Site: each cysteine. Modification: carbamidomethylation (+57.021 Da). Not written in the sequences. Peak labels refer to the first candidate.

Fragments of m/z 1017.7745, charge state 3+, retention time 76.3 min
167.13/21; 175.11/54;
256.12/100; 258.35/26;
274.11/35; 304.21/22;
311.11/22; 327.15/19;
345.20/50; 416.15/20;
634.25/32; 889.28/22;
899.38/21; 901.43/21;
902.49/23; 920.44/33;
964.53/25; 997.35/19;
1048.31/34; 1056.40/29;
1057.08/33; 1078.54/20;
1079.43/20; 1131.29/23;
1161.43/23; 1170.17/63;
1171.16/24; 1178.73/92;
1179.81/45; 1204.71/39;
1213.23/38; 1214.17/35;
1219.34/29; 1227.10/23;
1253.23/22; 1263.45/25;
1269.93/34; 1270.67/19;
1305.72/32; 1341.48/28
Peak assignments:
304.21,y2
634.25,y5
964.53,y8
1078.54,y9
1263.45,y11
1056.40,y19^2+
1178.73,y21^2+
274.11,b3
345.20,b4
1213.23,y22-H3PO4^2+
1253.23,y22-H2O^2+
256.12,b3-H2O
327.15,b4-H2O
175.11,y1 or b2
416.15,b5 or y3-NH3
Suggested sequence: SSVAALS[+79.9663]PFTNNHHASSGQNNSENSEER
Assignment confidence: 90%
Molecular formula: C119H184N41O52P
Theoretical neutral mass: 3050.2752 Da
Cleavages seen: 9 of 27
Protein: Retrograde regulation protein 3 (RTG3, P38165)
Residues: 370-397
Measured neutral mass: 3050.302 Da
Order taken from the database: S1-V3, A5-S7, P8-F9, T10-S17, G18-Q19, N21-E23, N24-E26, E27-R28

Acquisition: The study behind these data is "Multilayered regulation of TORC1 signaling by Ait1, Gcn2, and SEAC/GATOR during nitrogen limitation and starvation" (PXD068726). Taxon: Saccharomyces cerevisiae. Cleavage enzyme: trypsin. The data come from Orbitrap Fusion Lumos. Low-resolution MS/MS; allow 0.5 m/z on fragment masses.